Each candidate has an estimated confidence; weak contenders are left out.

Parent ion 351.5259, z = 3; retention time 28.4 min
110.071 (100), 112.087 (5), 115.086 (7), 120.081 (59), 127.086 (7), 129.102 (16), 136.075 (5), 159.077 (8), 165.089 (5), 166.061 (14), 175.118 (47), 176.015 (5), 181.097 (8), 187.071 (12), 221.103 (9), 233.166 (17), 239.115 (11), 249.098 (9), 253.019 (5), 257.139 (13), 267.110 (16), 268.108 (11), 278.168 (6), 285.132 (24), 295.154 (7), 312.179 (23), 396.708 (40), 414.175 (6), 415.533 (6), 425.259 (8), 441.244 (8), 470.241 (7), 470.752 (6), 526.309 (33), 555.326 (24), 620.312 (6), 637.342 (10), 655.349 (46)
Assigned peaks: 175.12 [y1], 312.18 [y2], 425.26 [y3], 526.31 [y4], 655.35 [y5], 396.71 [y6²⁺], 470.24 [y7²⁺], 637.34 [y5-H2O], 233.17 [a2], 257.14 [internal FH-CO], 285.13 [internal FH], 414.18 [internal FHE], 110.07 [Imm-H], 112.09 [Imm-R-NH3], 120.08 [Imm-F]
Peptide: LFHETLHR
Confidence: very strong
Monoisotopic mass: 1051.5563 Da
Precursor error: -0.4 ppm
Intensity explained: 68%
Bonds covered: 7 of 7
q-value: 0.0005
Organism: Cupriavidus metallidurans
Measured neutral mass: 1051.556 Da
Residues the ladder does not order: none

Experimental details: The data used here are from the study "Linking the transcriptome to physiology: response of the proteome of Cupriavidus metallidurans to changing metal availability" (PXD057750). The origin of the sample is Cupriavidus metallidurans CH34. Enzyme used for proteolysis: trypsin. Fragmentation: HCD; instrument: Orbitrap Exploris 480.